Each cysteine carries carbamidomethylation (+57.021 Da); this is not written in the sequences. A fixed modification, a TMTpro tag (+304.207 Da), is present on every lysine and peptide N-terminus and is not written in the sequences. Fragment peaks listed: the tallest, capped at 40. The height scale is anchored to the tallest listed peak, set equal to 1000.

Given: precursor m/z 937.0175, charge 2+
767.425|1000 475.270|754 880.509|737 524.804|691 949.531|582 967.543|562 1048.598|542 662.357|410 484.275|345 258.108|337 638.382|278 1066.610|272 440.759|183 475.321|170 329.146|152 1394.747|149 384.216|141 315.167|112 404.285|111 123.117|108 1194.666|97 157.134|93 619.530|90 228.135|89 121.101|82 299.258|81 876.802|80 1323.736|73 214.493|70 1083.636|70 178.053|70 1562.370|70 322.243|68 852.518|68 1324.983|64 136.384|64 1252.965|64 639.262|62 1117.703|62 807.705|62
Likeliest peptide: VAYEISVQEAIALY
Match confidence: very strong
PTMs: only the fixed ones
Molecular formula: C81[13C]7H138N16[15N]2O26
Calculated mass: 1872.0205 Da
Explained intensity: 58%
Peptide ends: one end was not made by the enzyme
Assigned peaks: 228.135 int(VQ); 258.108 int(QE); 315.167 int(SVQ); 329.146 int(QEA); 404.285 b1; 475.321 b2; 638.382 b3; 767.425 b4; 852.518 a5; 880.509 b5; 949.531 b6-18; 967.543 b6; 1048.598 b7-18; 1066.610 b7; 1194.666 b8; 1394.747 b10

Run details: Organisms in this study: Acyrthosiphon pisum and Mus musculus. Sample conditions: material: tissue membrane protein fraction (pooled TMT mix of six tissues); tmt channels: kidney, heart, brain, liver, brown adipose tissue, white adipose tissue (2 replicates each), tissue mixture; extract: SDC-ACE enriched de-palmitoylated peptides; method: TMTpro labelling, high pH RP fractionation, Orbitrap Exploris 480, HCD; fraction: high pH fraction 04. Peptides were produced with trypsin as the protease. Precursors were fragmented using HCD.